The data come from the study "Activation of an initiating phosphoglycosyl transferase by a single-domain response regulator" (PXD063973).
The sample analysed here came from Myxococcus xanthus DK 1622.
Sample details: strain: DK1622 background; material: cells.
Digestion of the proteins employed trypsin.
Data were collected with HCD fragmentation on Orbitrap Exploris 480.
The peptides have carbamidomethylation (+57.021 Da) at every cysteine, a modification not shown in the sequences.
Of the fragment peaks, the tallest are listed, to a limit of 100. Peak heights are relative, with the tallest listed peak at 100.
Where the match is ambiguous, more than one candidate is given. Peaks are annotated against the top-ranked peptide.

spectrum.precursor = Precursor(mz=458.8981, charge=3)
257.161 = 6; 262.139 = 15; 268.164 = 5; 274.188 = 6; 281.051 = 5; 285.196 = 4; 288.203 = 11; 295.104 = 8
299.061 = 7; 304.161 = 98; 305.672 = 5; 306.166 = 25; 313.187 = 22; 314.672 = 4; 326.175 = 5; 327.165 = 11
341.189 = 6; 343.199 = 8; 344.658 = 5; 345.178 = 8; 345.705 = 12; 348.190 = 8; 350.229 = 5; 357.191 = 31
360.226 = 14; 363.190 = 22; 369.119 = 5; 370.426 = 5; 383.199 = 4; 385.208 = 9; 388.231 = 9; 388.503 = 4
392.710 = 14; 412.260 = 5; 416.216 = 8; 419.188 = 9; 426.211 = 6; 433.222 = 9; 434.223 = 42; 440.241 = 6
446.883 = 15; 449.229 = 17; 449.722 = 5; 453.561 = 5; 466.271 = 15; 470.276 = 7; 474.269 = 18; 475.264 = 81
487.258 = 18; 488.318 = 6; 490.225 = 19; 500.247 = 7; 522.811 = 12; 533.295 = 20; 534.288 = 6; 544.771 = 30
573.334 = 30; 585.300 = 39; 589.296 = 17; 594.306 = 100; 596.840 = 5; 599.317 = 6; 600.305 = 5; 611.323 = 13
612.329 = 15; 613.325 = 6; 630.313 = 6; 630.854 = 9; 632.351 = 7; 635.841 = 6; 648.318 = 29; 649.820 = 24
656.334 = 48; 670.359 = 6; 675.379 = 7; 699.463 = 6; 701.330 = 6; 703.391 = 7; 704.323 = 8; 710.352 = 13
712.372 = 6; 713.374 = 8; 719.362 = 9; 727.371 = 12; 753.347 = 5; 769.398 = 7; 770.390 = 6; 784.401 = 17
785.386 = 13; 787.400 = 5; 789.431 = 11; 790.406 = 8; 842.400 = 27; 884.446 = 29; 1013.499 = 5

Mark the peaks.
{"b6": 656.334, "y4": 434.223, "b5": 585.300, "y6": 648.318, "b8": 842.400, "y3": 363.190, "y5": 533.295, "y2": 262.139, "b7-NH3": 710.352, "b7": 727.371, "y7": 719.362, "y4-H2O": 416.216, "y8": 790.406, "y3-H2O": 345.178, "b4": 470.276, "y6-H2O": 630.313}

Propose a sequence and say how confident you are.
ARLEDAADVATDK
Probability correct: 99%
Could also be: n/a
Likely co-fragmented peptide: GQVNRIDVADER, charge 3, m/z 457.90; its peaks: y2 304.161, y3 419.188, y4 490.225, y5 589.296, y6 704.323